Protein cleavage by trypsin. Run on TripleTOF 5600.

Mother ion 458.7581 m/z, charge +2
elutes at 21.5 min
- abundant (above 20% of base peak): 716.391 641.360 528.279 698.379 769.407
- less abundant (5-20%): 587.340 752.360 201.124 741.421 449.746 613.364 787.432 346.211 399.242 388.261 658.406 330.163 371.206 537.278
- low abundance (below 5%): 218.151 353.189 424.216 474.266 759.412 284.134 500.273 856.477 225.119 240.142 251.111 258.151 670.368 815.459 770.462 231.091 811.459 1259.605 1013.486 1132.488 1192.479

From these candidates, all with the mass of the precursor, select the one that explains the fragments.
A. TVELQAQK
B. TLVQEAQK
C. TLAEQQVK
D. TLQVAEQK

Option A.

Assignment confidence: secure, 99%
Assignments:
716.39 y6
698.38 y6-18
587.34 y5
201.12 b2
449.75 precursor-18^2
346.21 y3
330.16 b3
474.27 y4
815.46 y7